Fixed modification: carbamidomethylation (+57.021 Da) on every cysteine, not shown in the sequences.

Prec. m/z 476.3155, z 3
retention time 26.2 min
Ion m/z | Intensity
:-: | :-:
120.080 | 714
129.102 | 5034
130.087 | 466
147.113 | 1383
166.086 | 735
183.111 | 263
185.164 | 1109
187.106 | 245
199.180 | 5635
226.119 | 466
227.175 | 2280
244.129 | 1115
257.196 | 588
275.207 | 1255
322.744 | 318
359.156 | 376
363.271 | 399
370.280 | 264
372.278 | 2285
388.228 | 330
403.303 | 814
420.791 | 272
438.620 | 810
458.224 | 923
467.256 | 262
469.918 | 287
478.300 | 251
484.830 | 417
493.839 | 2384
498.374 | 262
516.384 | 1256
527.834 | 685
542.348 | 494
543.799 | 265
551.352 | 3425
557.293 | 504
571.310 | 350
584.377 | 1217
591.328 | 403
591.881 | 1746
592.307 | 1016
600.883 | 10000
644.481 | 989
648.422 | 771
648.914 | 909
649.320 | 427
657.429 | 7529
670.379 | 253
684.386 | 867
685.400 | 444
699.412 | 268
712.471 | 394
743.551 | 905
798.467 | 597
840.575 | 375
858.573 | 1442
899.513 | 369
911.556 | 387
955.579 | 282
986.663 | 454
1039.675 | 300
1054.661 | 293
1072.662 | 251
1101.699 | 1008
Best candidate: ILVDKDVKIKKK - very strong, 99%
Error: -2.5 ppm
Share of listed intensity explained: 81%
Taxon: Homo sapiens
Order not fixed by the main ion series: none
Assignments:
600.883 y10 2+
657.429 y11 2+
199.180 a2
129.102 y1-H2O
551.352 y9 2+
493.839 y8 2+
372.278 y6 2+
227.175 b2
591.881 y10-H2O 2+
858.573 y7
147.113 y1
516.384 y4
275.207 y2
244.129 int DK
1101.699 y9
644.481 y5
458.224 int VDKD
648.914 y11-NH3 2+
743.551 y6
684.386 b6
403.303 y3
438.620 y11 3+
648.422 y11-H2O 2+
257.196 y2-H2O
542.348 y9-H2O 2+
130.087 y1-NH3
986.663 y8
484.830 y8-H2O 2+
911.556 b8
359.156 int DKD
322.744 y5 2+
420.791 y7-H2O 2+
370.280 int KIK
498.374 y4-H2O

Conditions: The sample material stems from Homo sapiens. Tandem mass spectra were obtained by HCD.